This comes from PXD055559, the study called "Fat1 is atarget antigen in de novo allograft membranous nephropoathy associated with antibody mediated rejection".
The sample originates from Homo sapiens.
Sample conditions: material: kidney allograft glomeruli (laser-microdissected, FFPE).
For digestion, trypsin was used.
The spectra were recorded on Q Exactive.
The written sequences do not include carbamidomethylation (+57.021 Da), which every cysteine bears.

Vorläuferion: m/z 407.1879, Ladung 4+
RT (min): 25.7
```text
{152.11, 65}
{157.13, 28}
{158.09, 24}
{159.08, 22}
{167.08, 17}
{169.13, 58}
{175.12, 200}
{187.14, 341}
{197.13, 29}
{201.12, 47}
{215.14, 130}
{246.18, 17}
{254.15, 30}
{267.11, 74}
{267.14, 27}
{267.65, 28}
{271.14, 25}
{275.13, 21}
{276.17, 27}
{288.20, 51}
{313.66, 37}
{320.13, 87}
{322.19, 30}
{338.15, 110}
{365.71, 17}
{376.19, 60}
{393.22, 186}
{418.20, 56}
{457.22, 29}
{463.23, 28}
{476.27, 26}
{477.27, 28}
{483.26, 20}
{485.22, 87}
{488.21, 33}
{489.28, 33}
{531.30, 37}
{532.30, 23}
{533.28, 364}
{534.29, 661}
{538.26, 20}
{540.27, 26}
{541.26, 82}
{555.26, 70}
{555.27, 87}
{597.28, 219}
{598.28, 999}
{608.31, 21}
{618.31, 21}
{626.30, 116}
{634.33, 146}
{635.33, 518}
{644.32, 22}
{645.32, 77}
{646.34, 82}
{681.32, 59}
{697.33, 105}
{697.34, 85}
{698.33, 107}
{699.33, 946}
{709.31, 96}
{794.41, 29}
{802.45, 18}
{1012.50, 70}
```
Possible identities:
  HEAFESDLAAHQDR - probable
Modifications: none
Chemical formula: C68H100N22O25
Theoretical neutral mass: 1624.7230 Da
Share of listed intensity explained: 14%
Backbone bonds with an ion: 10 of 13
Measured neutral mass: 1624.722 Da
Assigned peaks: 158.09 y1-NH3 | 175.12 y1 | 267.11 b2 | 313.66 y5^2 | 320.13 b3-H2O | 338.15 b3 | 418.20 y3 | 463.23 y8^2 | 485.22 b4 | 555.26 y4 | 626.30 y5 | 697.34 y6 | 1012.50 y9